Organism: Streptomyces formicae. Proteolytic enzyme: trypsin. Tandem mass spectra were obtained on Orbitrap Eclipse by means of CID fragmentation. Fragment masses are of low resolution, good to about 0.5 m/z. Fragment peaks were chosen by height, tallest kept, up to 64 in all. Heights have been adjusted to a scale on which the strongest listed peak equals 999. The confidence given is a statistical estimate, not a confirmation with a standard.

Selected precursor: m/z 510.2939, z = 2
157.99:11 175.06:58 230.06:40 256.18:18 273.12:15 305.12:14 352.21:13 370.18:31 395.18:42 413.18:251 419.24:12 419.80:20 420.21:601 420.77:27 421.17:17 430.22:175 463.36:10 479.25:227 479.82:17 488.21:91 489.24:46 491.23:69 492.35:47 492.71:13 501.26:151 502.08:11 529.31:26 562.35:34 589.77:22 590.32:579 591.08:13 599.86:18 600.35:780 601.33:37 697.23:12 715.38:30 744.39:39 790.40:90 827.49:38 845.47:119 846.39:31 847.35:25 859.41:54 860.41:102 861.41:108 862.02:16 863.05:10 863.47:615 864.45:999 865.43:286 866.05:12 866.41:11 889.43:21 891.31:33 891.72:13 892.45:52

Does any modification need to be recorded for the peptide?
Yes, modified as follows: a TMTpro tag on the N-terminus.

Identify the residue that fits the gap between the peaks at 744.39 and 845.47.
Taking the difference yields 101.08, in agreement with threonine (T), residue mass 101.05.

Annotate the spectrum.
175.06 (y(1)), 430.22 (y(4)), 529.31 (y(5)), 600.35 (y(6)), 420.21 (b(1)), 491.23 (b(2)), 590.32 (b(3)), 744.39 (b(5)), 845.47 (b(6)), 413.18 (y(4)-NH3), 827.49 (b(6)-H2O), 562.35 (a(3)), 501.26 (prec-H2O++), 601.33 (y(6) isotope), 846.39 (b(6) isotope)

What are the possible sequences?
[TMTpro]-DAVPGTR
ID confidence: 99%